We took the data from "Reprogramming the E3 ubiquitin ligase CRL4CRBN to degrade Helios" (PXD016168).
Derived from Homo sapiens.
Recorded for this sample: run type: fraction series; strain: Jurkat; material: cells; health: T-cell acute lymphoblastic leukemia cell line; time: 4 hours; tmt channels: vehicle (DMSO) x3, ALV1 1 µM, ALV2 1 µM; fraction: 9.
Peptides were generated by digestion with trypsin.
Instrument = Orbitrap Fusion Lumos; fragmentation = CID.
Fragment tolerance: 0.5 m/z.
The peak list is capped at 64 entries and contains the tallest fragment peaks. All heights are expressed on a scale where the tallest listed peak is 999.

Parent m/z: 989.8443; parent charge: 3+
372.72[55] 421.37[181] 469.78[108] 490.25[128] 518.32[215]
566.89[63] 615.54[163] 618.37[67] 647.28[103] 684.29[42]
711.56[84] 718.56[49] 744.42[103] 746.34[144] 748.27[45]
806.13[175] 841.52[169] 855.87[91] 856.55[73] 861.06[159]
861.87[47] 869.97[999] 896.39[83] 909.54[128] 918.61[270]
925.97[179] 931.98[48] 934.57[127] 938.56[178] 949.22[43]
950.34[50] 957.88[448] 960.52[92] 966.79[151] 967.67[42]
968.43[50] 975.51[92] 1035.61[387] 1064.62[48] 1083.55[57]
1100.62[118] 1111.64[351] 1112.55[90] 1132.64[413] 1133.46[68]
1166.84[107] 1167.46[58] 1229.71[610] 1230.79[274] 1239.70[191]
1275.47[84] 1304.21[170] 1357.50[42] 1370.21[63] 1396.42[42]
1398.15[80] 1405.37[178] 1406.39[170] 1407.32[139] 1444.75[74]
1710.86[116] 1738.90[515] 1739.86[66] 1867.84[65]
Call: (tmt)-MEQQPTRPPQTSQPPPPPPPMPFR [0.99]
Theoretical neutral mass: 2966.5098 Da; Matched intensity: 79%; Backbone bonds with an ion: 15 of 23; From protein: ELL-associated factor 1 (EAF1, Q96JC9); Location: 123-146; Precursor neutral mass: 2966.511 Da
Explained peaks: 647.28: y_5; 744.42: y_6; 372.72: y_6^2+; 841.52: y_7; 421.37: y_7^2+; 938.56: y_8; 469.78: y_8^2+; 1035.61: y_9; 518.32: y_9^2+; 1132.64: y_10; 566.89: y_10^2+; 1229.71: y_11; 615.54: y_11^2+; 1444.75: y_13; 934.57: y_17^2+; 1111.64: y_20^2+; 1239.70: y_22^2+; 1304.21: y_23^2+; 490.25: b_2; 618.37: b_3; 746.34: b_4; 1100.62: b_7; 806.13: b_12^2+; 1738.90: b_13; 869.97: b_13^2+; 918.61: b_14^2+; 966.79: b_15^2+; 1275.47: b_21^2+; 1166.84: y_21-18^2+; 1083.55: b_7-17; 861.06: b_13-18^2+; 909.54: b_14-18^2+; 957.88: b_15-18^2+; 925.97: y_17-17^2+ or y_17-18^2+; 1133.46: y_10 13C; 1230.79: y_11 13C; 1739.86: b_13 13C